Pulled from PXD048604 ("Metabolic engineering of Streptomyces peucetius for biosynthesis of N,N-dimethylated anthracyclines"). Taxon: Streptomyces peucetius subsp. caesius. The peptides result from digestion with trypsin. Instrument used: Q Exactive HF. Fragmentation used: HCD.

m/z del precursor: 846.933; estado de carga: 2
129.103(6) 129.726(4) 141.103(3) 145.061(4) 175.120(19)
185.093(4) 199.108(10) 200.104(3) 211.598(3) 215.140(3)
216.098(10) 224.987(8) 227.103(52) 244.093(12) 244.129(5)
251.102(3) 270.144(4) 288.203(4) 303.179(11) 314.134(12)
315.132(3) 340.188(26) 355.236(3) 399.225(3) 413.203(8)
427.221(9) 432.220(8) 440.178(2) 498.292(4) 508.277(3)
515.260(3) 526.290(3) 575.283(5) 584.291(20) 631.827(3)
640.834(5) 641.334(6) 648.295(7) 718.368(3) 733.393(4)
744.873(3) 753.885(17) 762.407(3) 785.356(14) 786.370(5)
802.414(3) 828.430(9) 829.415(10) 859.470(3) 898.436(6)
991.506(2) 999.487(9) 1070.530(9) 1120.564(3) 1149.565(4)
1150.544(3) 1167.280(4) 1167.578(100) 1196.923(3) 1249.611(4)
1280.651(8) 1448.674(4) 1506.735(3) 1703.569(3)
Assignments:
175.120 → y1
303.179 → y2
432.220 → y3
648.295 → y5
785.356 → y6
898.436 → y7
999.487 → y8
1070.530 → y9
1167.578 → y10
584.291 → y10^2
1280.651 → y11
640.834 → y11^2
753.885 → y13^2
413.203 → b4
526.290 → b5
1149.565 → y10-H2O
1150.544 → y10-NH3
575.283 → y10-H2O^2
631.827 → y11-H2O^2
744.873 → y13-H2O^2
508.277 → b5-H2O
498.292 → a5
185.093 → internal SP
199.108 → internal PE-CO
215.140 → internal TL
227.103 → internal PE
270.144 → internal PAT
314.134 → internal SPE
340.188 → internal PEL
427.221 → internal SPEL
641.334 → y11^2 13C
Likeliest peptide: VSPELPATLHTDEQR
Certainty: secure
Share of listed intensity explained: 74%
Backbone bonds with an ion: 11 of 14
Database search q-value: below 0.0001
Organism: Streptomyces peucetius
Observed mass: 1691.851 Da